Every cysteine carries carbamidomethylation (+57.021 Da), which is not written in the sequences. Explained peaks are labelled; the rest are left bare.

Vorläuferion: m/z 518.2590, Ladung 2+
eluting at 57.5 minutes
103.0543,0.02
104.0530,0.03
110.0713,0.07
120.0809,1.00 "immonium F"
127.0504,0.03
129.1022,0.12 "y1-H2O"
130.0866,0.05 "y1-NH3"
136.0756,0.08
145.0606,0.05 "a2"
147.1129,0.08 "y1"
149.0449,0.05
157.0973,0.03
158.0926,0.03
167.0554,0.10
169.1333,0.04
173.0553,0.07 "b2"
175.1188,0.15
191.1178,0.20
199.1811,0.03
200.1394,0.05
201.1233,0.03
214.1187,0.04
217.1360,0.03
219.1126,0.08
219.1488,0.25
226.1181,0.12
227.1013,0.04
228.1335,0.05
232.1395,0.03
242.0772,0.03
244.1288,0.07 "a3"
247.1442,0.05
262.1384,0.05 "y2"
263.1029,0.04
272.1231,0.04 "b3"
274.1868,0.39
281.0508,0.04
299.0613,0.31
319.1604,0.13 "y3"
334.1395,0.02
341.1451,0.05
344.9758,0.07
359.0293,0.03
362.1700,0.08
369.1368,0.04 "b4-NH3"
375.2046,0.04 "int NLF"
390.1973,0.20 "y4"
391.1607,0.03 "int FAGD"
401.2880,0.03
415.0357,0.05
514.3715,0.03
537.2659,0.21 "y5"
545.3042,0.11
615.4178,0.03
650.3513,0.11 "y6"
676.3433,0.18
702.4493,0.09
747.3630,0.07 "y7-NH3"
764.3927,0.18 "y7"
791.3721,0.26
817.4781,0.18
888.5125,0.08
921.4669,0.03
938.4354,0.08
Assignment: N(+0.98)GVNLFAGDK 90%
Chemical formula: C45H70N12O16
Theoretical neutral mass: 1034.5033 Da
Error: +0.2 ppm

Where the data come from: Proteolytic enzyme: trypsin. Mass spectrometer Q Exactive HF, fragmentation HCD.